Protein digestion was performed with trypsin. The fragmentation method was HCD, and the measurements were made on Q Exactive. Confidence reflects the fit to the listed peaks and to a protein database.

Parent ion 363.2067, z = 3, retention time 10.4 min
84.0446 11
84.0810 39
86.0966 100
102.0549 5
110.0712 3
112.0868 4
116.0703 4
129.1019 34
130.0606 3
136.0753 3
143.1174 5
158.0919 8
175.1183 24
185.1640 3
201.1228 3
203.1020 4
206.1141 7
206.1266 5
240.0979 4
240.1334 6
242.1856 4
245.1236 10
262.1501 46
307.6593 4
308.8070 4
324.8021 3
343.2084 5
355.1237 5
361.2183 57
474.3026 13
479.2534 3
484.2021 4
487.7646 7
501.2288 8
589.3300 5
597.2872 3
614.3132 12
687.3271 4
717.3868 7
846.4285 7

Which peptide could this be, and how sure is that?
IKEQDLVSR
Conf.: 99%
Alternatives: none

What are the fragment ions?
immonium E-H2O 84.0446
immonium K-NH3 84.0810
immonium L/I 86.0966
immonium E 102.0549
immonium R-NH3 112.0868
y(1)-NH3 158.0919
y(1) 175.1183
b(2) 242.1856
y(2)-NH3 245.1236
y(2) 262.1501
b(5)(2+) 307.6593
y(3)-H2O 343.2084
y(3) 361.2183
y(4) 474.3026
y(8)-NH3(2+) 479.2534
y(8)(2+) 487.7646
internal KEQD 501.2288
y(5) 589.3300
b(5)-NH3 597.2872
b(5) 614.3132
y(6) 717.3868
y(7) 846.4285

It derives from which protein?
Titin (Ttn, A2ASS6), residues 621 to 629.

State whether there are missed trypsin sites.
Missed cleavage count: 1; located after K2.

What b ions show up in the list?
b2 and b5.